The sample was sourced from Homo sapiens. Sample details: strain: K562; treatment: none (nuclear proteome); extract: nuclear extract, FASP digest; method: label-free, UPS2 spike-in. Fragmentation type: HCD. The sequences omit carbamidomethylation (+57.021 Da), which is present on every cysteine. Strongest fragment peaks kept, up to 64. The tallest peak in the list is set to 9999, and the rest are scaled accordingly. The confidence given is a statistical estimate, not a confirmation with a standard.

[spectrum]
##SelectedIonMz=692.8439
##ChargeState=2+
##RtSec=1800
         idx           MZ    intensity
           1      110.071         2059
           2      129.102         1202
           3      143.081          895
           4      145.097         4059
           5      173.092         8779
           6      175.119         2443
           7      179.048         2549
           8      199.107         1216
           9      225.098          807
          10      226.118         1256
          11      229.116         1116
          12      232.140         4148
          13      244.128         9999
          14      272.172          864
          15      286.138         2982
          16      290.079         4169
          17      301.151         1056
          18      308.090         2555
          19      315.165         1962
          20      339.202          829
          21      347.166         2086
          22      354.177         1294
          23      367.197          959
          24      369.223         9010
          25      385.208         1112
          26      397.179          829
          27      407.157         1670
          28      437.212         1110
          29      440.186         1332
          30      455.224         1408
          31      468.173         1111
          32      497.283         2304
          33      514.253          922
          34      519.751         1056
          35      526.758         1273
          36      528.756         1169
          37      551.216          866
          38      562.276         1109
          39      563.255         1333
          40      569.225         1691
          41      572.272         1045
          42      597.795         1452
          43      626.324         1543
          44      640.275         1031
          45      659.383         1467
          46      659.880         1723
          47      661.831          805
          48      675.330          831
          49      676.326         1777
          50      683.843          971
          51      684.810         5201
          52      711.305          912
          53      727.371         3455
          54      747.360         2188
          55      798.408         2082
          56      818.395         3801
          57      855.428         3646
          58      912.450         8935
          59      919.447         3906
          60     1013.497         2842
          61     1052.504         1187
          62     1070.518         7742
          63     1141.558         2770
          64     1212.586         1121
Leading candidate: TAAAGTGGATEQPPR [confident, 99%]
Mods: none
Monoisotopic mass: 1383.6743 Da
Matched intensity: 57%
Protein: U4/U6.U5 tri-snRNP-associated protein 1 (SART1, O43290)
Location: 17-31
Organism: Homo sapiens
Annotated peaks: y1 at 175.12, y2 at 272.17, y3 at 369.22, y4 at 497.28, y5 at 626.32, y6 at 727.37, y7 at 798.41, y8 at 855.43, y9 at 912.45, y10 at 1013.50, y11 at 1070.52, y12 at 1141.56, y13 at 1212.59, b2 at 173.09, b3 at 244.13, b4 at 315.17, y11-H2O at 1052.50, y11-H2O^2 at 526.76, y12-H2O^2 at 562.28, y13-H2O^2 at 597.80, b3-H2O at 226.12, b5-H2O at 354.18, b6-H2O at 455.22, a2 at 145.10, precursor-H2O^2 at 683.84, internal AA at 143.08, internal AAGT at 301.15
Probably co-isolated: AGDSHTAALTDDGR, charge 2, m/z 693.82; its peaks: y2 at 232.14, y3 at 347.17, b6 at 569.23, y6 at 676.33, b8 at 711.31, y7 at 747.36, y8 at 818.40, y9 at 919.45